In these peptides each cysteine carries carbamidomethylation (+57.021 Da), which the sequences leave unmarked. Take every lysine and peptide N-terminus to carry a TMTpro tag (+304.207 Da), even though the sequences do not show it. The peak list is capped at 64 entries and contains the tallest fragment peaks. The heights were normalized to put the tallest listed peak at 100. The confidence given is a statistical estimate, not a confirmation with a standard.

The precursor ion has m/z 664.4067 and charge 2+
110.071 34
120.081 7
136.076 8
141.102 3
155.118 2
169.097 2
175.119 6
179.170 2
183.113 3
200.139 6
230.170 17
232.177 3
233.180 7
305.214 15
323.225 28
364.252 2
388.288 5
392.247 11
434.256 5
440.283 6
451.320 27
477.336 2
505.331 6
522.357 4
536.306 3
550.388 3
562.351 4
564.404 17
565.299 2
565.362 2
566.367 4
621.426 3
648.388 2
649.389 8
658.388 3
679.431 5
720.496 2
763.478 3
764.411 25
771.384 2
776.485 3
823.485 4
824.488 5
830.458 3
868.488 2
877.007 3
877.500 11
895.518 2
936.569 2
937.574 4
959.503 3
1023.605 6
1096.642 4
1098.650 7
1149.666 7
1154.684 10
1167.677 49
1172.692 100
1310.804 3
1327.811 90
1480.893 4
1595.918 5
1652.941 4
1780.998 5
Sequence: SLGSDLK, probability 30%; else SIGSDLK, probability 30%; else SLGSDIK, probability 30%
Mass alone cannot separate the I and L versions.
Observed mass: 1326.799 Da
Peak assignments, taking the likeliest candidate:
305.21: intact tag
364.25: a_1
392.25: b_1
451.32: y_1
477.34: a_2
505.33: b_2
562.35: b_3
564.40: y_2
649.39: b_4
679.43: y_3
764.41: b_5
823.49: y_5
877.50: b_6
936.57: y_6
1327.81: precursor

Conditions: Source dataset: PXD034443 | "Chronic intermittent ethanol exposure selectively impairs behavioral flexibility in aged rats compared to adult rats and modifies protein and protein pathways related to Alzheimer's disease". The sample was taken from Rattus norvegicus. Recorded for this sample: material: hippocampus; time: young adult (8 weeks old at start); tmt mix: ethanol gavage and water gavage rats; fraction: 6. Proteins were digested with trypsin. Tandem mass spectra were obtained on Q Exactive HF.